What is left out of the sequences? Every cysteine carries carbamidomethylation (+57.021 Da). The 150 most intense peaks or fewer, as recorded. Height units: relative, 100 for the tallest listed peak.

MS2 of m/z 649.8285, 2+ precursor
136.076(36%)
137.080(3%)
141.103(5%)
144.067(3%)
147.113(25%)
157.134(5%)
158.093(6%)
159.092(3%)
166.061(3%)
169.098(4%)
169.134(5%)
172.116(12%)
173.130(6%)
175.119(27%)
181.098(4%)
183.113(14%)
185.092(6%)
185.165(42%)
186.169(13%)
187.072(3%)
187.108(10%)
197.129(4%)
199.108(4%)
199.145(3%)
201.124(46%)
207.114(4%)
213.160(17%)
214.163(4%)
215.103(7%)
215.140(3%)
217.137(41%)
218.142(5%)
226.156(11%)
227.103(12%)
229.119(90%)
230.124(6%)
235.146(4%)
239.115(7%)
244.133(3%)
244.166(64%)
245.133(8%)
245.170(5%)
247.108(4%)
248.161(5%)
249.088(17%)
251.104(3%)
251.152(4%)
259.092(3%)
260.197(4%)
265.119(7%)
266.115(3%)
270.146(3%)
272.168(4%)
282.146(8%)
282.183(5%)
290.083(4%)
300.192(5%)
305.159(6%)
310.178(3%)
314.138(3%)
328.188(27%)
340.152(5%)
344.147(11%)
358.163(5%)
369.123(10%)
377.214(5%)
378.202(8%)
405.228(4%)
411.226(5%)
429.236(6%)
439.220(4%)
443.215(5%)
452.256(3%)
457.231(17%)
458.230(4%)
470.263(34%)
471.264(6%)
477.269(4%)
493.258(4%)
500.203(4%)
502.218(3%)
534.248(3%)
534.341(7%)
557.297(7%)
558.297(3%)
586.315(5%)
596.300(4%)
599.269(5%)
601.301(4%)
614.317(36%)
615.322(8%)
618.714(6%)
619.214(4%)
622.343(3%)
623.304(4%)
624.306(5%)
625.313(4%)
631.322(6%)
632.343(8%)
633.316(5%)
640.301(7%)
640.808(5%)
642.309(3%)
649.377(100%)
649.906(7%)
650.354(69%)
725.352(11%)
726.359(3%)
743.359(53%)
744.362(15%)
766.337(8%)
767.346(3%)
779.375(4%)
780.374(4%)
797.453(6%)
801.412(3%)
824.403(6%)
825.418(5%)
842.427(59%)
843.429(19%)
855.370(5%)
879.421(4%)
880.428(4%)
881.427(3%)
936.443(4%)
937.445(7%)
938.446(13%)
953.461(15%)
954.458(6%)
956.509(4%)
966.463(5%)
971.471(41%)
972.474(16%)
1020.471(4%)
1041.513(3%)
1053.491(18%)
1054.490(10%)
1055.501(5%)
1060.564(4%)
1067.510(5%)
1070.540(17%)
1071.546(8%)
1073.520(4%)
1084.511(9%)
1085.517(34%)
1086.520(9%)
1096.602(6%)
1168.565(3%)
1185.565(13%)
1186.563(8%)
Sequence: LDVEVEGSPEPK, probability 99%
Mods: none
Elemental formula: C56H91N13O22
Calculated monoisotopic mass: 1297.6402 Da
Precursor error: +1.8 ppm
Bond coverage: 10 of 11
Precursor neutral mass: 1297.642 Da
Peak identities: 147.113 = y1 +K, 244.166 = y2 +P, 470.263 = y4 +PE, 557.297 = y5 +S, 614.317 = y6 +G, 743.359 = y7 +E, 842.427 = y8 +V, 971.471 = y9 +E, 1070.540 = y10 +V, 1185.565 = y11 +D, 229.119 = b2 +LD, 328.188 = b3 +V, 457.231 = b4 +E, 226.156 = y2-H2O, 452.256 = y4-H2O, 596.300 = y6-H2O, 725.352 = y7-H2O, 953.461 = y9-H2O, 310.178 = b3-H2O, 439.220 = b4-H2O, 201.124 = a2, 300.192 = a3, 429.236 = a4, 185.092 = SP internal, 187.072 = EG internal, 187.108 = DV-CO internal, 199.108 = PE-CO internal, 215.103 = DV internal, 227.103 = PE internal, 314.138 = SPE internal, 340.152 = EVE-H2O internal, 344.147 = DVE internal, 358.163 = EVE internal, 443.215 = DVEV internal, 230.124 = b2 M+1, 245.170 = y2 M+1, 471.264 = y4 M+1, 558.297 = y5 M+1, 615.322 = y6 M+1, 726.359 = y7-H2O M+1, 744.362 = y7 M+1, 843.429 = y8 M+1, 954.458 = y9-H2O M+1, 972.474 = y9 M+1, 1071.546 = y10 M+1, 1186.563 = y11 M+1
Likely co-fragmented peptide: VIFGTNTADTTR/2 at m/z 648.34, with 175.119 = y1, 213.160 = b2, 377.214 = y3, 632.343 = b6, 879.421 = y8, 936.443 = y9

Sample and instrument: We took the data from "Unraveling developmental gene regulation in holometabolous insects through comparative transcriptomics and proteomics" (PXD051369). Source species: Bombyx mori. Developmental time course of the silkworm Bombyx mori covering egg, larval, pupal and adult stages, profiled by paired proteomics and 3' RNA-seq from the same whole-animal samples. Five pooled replicates per timepoint were measured by label-free single-shot proteomics to characterise stage-specific protein dynamics and compare them with transcripts and with Drosophila melanogaster. Peptides were generated by digestion with trypsin. Which instrument and fragmentation? Orbitrap Exploris 480 and HCD.